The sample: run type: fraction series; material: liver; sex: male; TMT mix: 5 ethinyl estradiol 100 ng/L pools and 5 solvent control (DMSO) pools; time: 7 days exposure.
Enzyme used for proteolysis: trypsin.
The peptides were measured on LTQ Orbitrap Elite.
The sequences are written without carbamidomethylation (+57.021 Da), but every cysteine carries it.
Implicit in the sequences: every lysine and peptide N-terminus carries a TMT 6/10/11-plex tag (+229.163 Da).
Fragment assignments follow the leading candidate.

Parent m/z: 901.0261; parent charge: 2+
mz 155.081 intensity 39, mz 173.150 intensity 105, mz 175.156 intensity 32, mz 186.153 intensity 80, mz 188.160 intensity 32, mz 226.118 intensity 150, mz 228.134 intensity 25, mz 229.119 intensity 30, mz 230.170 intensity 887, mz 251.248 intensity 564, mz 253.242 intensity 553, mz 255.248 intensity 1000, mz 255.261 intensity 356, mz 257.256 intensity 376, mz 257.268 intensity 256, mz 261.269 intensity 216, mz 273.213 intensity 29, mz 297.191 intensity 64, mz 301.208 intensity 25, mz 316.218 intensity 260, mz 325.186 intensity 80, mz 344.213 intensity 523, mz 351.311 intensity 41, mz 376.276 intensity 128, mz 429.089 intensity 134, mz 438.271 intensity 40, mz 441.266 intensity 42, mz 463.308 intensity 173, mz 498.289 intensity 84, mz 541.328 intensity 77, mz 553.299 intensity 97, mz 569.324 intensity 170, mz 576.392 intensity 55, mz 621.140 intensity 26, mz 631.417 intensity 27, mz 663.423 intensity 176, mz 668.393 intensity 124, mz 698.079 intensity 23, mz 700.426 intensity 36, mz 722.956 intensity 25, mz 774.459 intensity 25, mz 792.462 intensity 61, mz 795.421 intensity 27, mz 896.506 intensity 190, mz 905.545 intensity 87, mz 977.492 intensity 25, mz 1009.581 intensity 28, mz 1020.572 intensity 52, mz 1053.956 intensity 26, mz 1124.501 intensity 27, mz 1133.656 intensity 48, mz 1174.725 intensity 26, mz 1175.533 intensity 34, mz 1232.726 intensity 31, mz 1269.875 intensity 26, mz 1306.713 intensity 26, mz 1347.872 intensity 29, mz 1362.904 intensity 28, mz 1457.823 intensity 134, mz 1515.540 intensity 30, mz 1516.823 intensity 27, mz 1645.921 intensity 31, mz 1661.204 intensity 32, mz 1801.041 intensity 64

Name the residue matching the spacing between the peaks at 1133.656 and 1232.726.
With a residue mass of 99.068, valine (V) matches the gap of 99.070.

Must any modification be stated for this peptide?
No, nothing to report.

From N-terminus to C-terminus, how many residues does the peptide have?
13 residues.

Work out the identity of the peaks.
376.276 y1
463.308 y2
576.392 y3
663.423 y4
792.462 y5
905.545 y6
1020.572 y7
1133.656 y8
1232.726 y9
1457.823 y12
344.213 b1
441.266 b2
498.289 b3
569.324 b4
668.393 b5
896.506 b7
1009.581 b8
774.459 y5-H2O
316.218 a1
541.328 a4
1801.041 prec
226.118 int PGA
228.134 int GAV
325.186 int PGAV
438.271 int PGAVL
553.299 int PGAVLD
230.170 cleaved tag

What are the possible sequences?
NPGAVLDLESLSK
Match probability: 99%

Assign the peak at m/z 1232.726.
The ion y9 gives the peak at m/z 1232.726; it corresponds to the last 9 residues (VLDLESLSK), charge 1+.